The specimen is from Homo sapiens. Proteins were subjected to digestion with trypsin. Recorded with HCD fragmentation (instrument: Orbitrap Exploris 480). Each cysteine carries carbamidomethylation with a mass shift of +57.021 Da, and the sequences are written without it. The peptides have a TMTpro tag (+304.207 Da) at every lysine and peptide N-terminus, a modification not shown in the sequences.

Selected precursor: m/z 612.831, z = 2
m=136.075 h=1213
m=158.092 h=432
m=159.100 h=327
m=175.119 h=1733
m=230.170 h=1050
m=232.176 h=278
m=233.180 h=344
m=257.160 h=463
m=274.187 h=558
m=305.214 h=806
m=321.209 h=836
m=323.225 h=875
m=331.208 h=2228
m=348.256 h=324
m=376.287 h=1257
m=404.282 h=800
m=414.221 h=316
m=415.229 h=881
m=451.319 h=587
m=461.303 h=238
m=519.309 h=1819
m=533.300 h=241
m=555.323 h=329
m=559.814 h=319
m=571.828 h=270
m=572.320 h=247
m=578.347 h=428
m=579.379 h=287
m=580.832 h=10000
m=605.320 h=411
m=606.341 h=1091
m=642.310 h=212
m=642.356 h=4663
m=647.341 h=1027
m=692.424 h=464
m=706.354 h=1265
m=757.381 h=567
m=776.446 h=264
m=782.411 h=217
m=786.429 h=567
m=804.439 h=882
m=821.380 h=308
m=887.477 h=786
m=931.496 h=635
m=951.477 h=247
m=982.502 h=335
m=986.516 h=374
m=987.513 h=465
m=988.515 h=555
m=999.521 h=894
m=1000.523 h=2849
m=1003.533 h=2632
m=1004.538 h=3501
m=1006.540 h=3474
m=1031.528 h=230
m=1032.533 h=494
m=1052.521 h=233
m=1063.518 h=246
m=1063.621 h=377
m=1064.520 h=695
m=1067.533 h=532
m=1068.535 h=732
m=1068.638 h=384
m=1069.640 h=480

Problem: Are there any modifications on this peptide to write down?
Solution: Yes. What should be reported: oxidation on M6.

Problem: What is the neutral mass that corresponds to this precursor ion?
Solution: 1223.647 Da, where the mass equals 2 times (m/z − 1.00728).

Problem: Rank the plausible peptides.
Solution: VDSPTM[Oxidation]VR 0.99

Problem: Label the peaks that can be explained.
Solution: 158.09 = y1-NH3 | 175.12 = y1 | 257.16 = y2-NH3 | 274.19 = y2 | 305.21 = intact tag | 376.29 = a1 | 404.28 = b1 | 519.31 = b2 | 555.32 = y5-CH4SO | 578.35 = a3 | 580.83 = precursor-CH4SO(2+) | 606.34 = b3 | 642.36 = y6-CH4SO | 706.35 = y6 | 757.38 = y7-CH4SO | 776.45 = a5 | 786.43 = b5-H2O | 804.44 = b5 | 821.38 = y7 | 887.48 = b6-CH4SO | 951.48 = b6 | 1032.53 = b7-H2O

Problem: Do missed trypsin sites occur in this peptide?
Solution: Missed sites: 0.

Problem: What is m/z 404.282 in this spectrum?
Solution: Ion: b1. m/z: 404.282. Corresponds to the first residue (V), charge 1+.

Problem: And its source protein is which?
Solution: Urea transporter 1 (SLC14A1, Q13336), residues 10 to 17.